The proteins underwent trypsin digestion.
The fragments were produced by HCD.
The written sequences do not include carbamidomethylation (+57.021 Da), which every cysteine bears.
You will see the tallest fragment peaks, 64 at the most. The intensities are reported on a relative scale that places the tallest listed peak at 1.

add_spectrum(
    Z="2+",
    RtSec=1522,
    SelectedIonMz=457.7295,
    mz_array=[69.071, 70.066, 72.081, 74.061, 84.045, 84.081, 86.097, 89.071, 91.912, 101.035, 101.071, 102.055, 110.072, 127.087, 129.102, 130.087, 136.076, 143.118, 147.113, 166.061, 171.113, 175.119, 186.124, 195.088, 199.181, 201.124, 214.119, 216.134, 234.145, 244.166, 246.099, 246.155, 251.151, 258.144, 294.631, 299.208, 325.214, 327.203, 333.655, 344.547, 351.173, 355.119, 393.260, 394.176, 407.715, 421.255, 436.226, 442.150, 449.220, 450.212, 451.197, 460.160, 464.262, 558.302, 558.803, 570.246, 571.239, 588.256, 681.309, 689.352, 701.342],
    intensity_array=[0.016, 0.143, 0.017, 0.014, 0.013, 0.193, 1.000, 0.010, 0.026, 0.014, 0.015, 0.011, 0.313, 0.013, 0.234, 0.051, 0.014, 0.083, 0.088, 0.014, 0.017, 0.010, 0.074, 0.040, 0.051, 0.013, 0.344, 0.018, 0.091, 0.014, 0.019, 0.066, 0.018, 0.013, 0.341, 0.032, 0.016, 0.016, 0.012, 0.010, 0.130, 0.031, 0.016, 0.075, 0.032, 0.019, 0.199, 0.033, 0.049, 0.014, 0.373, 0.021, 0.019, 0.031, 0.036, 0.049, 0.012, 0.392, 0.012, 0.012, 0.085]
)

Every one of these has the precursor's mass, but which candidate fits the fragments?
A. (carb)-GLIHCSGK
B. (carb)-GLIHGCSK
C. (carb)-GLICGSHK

B ((carb)-GLIHGCSK).

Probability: 99%
Peak assignments: imm. K-NH3 (84.081) | imm. L/I (86.097) | b1+ (101.035) | imm. H (110.072) | y1-H2O+ (129.102) | y1-NH3+ (130.087) | y1+ (147.113) | a2+ (186.124) | internal HG (195.088) | b2+ (214.119) | y2-H2O+ (216.134) | y2+ (234.145) | internal IH (251.151) | y5++ (294.631) | a3+ (299.208) | b3+ (327.203) | y6++ (351.173) | internal HGC (355.119) | y3+ (394.176) | y7++ (407.715) | internal LIHG (421.255) | internal HGCS (442.150) | prec-NH3++ (449.220) | y4+ (451.197) | b4+ (464.262) | y5-H2O+ (570.246) | y5+ (588.256) | b6+ (681.309) | y6+ (701.342)